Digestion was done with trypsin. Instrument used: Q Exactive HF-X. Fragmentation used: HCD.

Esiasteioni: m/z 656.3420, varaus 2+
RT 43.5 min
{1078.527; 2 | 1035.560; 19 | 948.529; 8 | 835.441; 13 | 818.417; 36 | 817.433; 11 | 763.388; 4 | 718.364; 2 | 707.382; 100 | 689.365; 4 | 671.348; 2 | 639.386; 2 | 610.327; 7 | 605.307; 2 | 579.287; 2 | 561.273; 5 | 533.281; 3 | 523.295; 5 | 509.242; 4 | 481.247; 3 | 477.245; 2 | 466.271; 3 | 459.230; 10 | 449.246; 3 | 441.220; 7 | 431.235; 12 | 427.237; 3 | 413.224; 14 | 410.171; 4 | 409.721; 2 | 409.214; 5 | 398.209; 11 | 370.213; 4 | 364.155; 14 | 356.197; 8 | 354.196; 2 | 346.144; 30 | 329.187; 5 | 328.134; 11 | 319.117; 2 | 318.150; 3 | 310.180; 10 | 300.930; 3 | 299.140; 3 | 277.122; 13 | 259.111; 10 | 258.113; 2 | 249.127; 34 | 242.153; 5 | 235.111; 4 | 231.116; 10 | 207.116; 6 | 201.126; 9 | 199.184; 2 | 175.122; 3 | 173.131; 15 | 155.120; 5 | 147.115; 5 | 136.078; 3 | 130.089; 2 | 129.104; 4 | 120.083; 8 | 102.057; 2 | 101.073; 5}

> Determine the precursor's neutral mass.
Taking the proton mass 1.00728 off the m/z and then multiplying by 2 gives 1310.669 Da.

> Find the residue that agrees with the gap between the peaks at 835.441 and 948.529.
The separation is 113.088, consistent with leucine or isoleucine (L/I) at residue mass 113.084.

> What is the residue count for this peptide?
The peptide is 12 residues long.

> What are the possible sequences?
EFSIQPSGGVYK
Posterior probability: 0.99
Other contenders: none found

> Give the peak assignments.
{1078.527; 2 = ? | 1035.560; 19 = y10 | 948.529; 8 = y9 | 835.441; 13 = y8 | 818.417; 36 = y8-NH3 | 817.433; 11 = y8-H2O | 763.388; 4 = ? | 718.364; 2 = ? | 707.382; 100 = y7 | 689.365; 4 = y7-H2O | 671.348; 2 = ? | 639.386; 2 = ? | 610.327; 7 = y6 | 605.307; 2 = b5 | 579.287; 2 = ? | 561.273; 5 = int PSGGVY | 533.281; 3 = ? | 523.295; 5 = y5 | 509.242; 4 = ? | 481.247; 3 = ? | 477.245; 2 = b4 | 466.271; 3 = y4 | 459.230; 10 = b4-H2O | 449.246; 3 = y4-NH3 | 441.220; 7 = ? | 431.235; 12 = ? | 427.237; 3 = ? | 413.224; 14 = ? | 410.171; 4 = ? | 409.721; 2 = ? | 409.214; 5 = ? | 398.209; 11 = int PSGGV | 370.213; 4 = ? | 364.155; 14 = b3 | 356.197; 8 = ? | 354.196; 2 = y7++ | 346.144; 30 = b3-H2O | 329.187; 5 = int SIQ | 328.134; 11 = ? | 319.117; 2 = ? | 318.150; 3 = ? | 310.180; 10 = y2 | 300.930; 3 = ? | 299.140; 3 = int PSGG | 277.122; 13 = b2 | 259.111; 10 = b2-H2O | 258.113; 2 = ? | 249.127; 34 = a2 | 242.153; 5 = int IQ | 235.111; 4 = int FS | 231.116; 10 = ? | 207.116; 6 = int FS-CO | 201.126; 9 = int SI | 199.184; 2 = ? | 175.122; 3 = ? | 173.131; 15 = int SI-CO | 155.120; 5 = ? | 147.115; 5 = y1 | 136.078; 3 = imm Y | 130.089; 2 = y1-NH3 | 129.104; 4 = y1-H2O | 120.083; 8 = imm F | 102.057; 2 = a1 | 101.073; 5 = imm Q}